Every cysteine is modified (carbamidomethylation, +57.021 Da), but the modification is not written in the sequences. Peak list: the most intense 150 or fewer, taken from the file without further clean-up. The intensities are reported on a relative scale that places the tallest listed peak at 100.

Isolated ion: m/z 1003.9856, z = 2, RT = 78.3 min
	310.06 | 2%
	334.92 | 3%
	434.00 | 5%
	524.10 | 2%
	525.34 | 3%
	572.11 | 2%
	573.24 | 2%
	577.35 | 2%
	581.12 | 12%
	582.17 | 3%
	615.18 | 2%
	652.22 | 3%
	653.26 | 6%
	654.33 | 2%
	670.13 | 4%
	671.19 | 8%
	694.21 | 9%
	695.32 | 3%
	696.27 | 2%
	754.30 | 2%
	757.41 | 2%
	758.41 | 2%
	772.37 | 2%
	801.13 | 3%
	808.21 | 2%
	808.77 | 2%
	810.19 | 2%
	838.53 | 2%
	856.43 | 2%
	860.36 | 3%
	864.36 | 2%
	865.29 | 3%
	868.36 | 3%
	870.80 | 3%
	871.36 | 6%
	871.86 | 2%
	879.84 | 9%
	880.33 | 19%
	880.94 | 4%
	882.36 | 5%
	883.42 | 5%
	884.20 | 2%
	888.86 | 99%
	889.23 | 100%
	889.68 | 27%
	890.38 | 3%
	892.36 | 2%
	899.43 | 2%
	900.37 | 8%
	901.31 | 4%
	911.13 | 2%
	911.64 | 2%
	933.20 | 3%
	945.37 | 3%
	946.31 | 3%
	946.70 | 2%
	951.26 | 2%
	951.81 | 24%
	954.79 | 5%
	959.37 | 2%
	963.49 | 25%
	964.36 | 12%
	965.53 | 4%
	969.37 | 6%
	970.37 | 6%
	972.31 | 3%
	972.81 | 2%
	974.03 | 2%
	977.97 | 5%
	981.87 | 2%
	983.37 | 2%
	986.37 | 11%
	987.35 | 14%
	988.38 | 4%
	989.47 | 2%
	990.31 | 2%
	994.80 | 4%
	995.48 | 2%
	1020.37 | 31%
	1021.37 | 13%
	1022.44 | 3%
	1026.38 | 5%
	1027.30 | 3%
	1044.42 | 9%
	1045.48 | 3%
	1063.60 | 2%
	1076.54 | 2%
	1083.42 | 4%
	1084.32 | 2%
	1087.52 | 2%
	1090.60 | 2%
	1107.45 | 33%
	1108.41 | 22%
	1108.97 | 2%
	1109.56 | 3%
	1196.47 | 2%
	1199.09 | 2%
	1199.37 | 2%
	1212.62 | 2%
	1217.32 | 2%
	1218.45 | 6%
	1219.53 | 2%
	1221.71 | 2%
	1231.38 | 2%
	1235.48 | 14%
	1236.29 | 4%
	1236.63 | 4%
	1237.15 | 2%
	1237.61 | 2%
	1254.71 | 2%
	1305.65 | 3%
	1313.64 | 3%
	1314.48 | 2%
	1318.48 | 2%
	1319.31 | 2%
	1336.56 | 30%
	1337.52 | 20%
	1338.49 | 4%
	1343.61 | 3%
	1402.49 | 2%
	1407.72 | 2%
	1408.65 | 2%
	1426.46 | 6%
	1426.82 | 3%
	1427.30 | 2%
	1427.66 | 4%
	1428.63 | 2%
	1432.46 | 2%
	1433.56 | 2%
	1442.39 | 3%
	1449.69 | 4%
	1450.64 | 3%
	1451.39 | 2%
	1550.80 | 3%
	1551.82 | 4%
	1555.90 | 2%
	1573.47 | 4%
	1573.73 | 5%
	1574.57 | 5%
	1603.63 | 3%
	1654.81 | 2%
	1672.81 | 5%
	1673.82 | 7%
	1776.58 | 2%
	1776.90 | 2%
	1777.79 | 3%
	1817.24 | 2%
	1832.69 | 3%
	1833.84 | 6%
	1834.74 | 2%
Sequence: VMPETITQSGPGDLFVCR, probability 99%
Explained intensity: 51%; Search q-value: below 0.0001; Order not fixed by the main ion series: V1-M2, P3-T5, P11-D13
Identified fragments:
b3-H2O 310.06
y4 581.12
y4+i 582.17
b6-H2O 653.26
b6-H2O+i 654.33
b6 671.19
y5 694.21
y5+i 695.32
b7 772.37
y16-H2O(2+) 879.84
b8-H2O 882.36
b8-NH3 883.42
y16(2+) 889.23
b8 900.37
b8+i 901.31
y8 963.49
y8+i 964.36
b9-H2O 969.37
b9 987.35
b9+i 988.38
y9 1020.37
y9+i 1021.37
b10-H2O 1026.38
b10 1044.42
b10+i 1045.48
y10 1107.45
y10+i 1108.41
y11-NH3 1218.45
y11-NH3+i 1219.53
y11 1235.48
y11+i 1236.29
b13 1313.64
b13+i 1314.48
y12-H2O 1318.48
y12-H2O+i 1319.31
y12 1336.56
y12+i 1337.52
y13 1449.69
y13+i 1450.64
b15 1573.73
b15+i 1574.57
b16 1672.81
b17 1832.69

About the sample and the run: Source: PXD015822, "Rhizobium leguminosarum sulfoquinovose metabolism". The sample analysed here came from Rhizobium cf. leguminosarum. Sample conditions: material: whole cell lysate; treatment: sulfoquinovose. Enzyme: trypsin. MS2 spectra: CID, acquired on LTQ Orbitrap Elite. Fragments were measured at unit resolution, so match them within 0.5 m/z.